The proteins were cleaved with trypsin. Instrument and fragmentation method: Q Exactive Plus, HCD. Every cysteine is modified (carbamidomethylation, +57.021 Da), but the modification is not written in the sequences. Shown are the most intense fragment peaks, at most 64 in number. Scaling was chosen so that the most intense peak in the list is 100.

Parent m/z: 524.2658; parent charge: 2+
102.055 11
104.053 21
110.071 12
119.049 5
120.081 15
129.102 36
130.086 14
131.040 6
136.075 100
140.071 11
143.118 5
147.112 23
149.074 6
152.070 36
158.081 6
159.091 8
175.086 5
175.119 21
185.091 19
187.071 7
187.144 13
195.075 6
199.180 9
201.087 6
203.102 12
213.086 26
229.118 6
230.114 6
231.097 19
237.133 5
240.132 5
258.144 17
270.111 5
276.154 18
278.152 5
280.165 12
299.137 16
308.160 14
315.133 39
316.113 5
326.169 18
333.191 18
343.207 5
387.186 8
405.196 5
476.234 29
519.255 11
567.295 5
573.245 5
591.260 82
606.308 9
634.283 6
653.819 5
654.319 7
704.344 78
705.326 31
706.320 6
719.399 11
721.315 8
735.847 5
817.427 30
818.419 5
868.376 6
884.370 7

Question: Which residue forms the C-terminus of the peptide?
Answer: K, lysine.

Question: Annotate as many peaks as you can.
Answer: 147.11 is y1 +K; 276.15 is y2 +E; 405.20 is y3 +E; 476.23 is y4 +A; 591.26 is y5 +D; 704.34 is y6 +L; 817.43 is y7 +I; 231.10 is b2 +ET; 129.10 is y1-H2O; 130.09 is y1-NH3; 258.14 is y2-H2O; 387.19 is y3-H2O; 573.25 is y5-H2O; 213.09 is b2-H2O; 326.17 is b3-H2O; 102.06 is a1; 203.10 is a2; 316.11 is internal-DAE

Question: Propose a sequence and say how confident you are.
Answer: {"ETILDAEEK": "near certain"}

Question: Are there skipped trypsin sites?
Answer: Missed sites: 0.

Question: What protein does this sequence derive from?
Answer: RuBisCO large subunit-binding protein subunit alpha, chloroplastic (AXG93_509s1240, A0A176WBB0), residues 494 to 502.

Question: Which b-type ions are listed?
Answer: b2.